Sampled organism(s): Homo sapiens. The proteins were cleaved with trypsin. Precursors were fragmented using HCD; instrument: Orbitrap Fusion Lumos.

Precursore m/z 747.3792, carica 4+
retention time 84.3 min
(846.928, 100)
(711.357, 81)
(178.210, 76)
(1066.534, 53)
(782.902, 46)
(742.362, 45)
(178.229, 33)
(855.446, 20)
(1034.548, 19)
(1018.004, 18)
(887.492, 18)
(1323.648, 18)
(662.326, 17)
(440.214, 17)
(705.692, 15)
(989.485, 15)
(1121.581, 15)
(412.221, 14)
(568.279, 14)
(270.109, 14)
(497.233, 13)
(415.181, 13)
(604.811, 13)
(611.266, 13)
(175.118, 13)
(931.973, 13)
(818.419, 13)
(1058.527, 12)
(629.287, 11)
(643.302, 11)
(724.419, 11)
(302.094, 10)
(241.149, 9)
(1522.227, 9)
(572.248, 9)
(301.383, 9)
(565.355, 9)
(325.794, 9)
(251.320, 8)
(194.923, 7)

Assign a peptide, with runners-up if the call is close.
EVVDEGLIPGDGLGAAGLDSSFYGHLK(gg)R - confident, 99%

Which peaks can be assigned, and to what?
175.118: y1, 724.419: y5, 887.492: y6, 1034.548: y7, 1121.581: y8, 604.811: y9++, 1323.648: y10, 662.326: y10++, 782.902: y13++, 818.419: y14++, 846.928: y15++, 931.973: y17++, 989.485: y18++, 1018.004: y19++, 1066.534: y20++, 711.357: y20+++, 572.248: b5, 629.287: b6, 742.362: b7, 855.446: b8, 611.266: b6-H2O, 270.109: internal PGD, 415.181: internal DEGL, 440.214: internal PGDGL, 497.233: internal PGDGLG

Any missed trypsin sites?
Missed cleavages: none.